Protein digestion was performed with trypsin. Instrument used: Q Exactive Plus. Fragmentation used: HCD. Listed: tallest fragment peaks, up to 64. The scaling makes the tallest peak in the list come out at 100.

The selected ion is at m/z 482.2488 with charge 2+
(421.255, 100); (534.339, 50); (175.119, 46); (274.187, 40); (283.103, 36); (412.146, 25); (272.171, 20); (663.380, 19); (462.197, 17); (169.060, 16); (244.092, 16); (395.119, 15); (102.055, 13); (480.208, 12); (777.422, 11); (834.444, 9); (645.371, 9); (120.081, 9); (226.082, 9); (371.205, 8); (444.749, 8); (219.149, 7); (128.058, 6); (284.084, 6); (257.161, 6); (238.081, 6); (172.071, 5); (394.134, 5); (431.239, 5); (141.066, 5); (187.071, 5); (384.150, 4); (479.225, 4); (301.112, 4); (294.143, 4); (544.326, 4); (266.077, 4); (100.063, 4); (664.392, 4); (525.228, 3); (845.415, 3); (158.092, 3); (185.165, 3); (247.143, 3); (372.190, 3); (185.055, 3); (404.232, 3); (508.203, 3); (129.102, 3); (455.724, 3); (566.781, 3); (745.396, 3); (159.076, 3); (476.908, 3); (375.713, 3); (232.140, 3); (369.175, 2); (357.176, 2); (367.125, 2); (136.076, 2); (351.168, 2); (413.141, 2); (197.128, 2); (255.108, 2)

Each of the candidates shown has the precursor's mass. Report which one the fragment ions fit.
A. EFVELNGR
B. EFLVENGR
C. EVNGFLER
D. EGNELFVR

The answer is D.

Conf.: 0.99
Interpreted peaks:
175.12	y1
274.19	y2
421.26	y3
534.34	y4
663.38	y5
777.42	y6
834.44	y7
187.07	b2
301.11	b3
158.09	y1-NH3
257.16	y2-NH3
404.23	y3-NH3
645.37	y5-H2O
169.06	b2-H2O
283.10	b3-H2O
284.08	b3-NH3
412.15	b4-H2O
525.23	b5-H2O
102.06	a1
159.08	a2
172.07	int GN
219.15	int FV-CO
226.08	int NE-H2O
244.09	int NE
247.14	int FV
357.18	int NEL
120.08	F immonium